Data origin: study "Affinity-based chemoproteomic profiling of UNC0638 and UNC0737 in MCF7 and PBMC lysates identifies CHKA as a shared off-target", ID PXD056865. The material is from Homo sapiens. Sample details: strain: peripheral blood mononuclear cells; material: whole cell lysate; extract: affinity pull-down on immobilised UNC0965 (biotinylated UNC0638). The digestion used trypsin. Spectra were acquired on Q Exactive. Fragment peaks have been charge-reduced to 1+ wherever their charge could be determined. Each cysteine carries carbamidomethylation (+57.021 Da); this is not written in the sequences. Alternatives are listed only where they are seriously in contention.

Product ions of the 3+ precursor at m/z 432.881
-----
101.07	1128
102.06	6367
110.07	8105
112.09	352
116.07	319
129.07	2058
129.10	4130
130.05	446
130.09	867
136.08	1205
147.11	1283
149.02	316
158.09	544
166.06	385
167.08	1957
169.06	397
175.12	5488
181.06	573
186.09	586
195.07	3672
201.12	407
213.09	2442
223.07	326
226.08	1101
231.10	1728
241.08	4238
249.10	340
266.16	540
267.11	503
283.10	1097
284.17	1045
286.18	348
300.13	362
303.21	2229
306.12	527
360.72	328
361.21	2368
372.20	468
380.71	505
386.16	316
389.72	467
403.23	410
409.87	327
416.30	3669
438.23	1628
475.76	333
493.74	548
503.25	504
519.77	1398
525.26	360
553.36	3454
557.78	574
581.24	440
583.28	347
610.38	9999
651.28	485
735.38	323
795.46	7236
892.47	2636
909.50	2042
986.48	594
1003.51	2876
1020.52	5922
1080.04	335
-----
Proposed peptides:
* EEENGQGHLKR | 99%
Modifications: none
Molecular formula: C52H85N19O20
Theoretical neutral mass: 1295.6218 Da
Explained intensity: 65%
Cleavages seen: 8 of 10
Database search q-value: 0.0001
Protein match: Phosphorylated adapter RNA export protein (PHAX, Q9H814)
Protein positions: 189-199
Stretches of unproven order: G5-Q6
Fragment ions:
m/z 610.38: y5
m/z 110.07: immonium H
m/z 795.46: y7
m/z 102.06: a1
m/z 1020.52: y9-H2O
m/z 175.12: y1
m/z 241.08: b2-H2O
m/z 416.30: y3
m/z 553.36: y4
m/z 892.47: y8-NH3
m/z 361.21: y6-NH3^2
m/z 303.21: y2
m/z 909.50: y8
m/z 231.10: a2
m/z 519.77: y9^2
m/z 101.07: immonium Q
m/z 186.09: internal GQ
m/z 158.09: y1-NH3
m/z 389.72: y7-NH3^2
m/z 300.13: internal NGQ
m/z 112.09: immonium R-NH3
m/z 286.18: y2-NH3